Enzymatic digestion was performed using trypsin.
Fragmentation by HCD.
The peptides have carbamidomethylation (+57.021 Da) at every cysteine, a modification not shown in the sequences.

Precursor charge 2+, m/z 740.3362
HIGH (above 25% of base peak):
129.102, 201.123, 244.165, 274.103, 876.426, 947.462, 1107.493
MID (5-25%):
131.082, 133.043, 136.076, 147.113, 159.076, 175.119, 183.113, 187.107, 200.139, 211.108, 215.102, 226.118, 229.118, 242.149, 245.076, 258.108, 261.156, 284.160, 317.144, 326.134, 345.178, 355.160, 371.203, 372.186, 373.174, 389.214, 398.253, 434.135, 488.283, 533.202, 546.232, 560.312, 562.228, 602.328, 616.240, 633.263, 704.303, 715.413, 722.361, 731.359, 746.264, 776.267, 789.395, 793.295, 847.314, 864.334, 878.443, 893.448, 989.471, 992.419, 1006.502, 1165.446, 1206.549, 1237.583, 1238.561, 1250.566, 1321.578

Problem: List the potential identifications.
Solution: SADVCASSCNLAKP (0.99)

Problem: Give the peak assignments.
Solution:
ion	m/z
b3	274.103
y10	1107.493
y9	947.462
y2	244.165
y8	876.426
a4	345.178
b2	159.076
a2	131.082
b4	373.174
immonium C(cam)	133.043
y7	789.395
y11	1206.549
y12	1321.578
b4-H2O	355.160
b5	533.202

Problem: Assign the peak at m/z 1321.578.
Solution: m/z 1321.578 is assigned as y12, that is, the last 12 residues (DVCASSCNLAKP), charge 1+.

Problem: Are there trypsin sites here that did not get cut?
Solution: None.

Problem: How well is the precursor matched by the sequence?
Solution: Computed m/z 740.3320, giving +5.7 ppm error.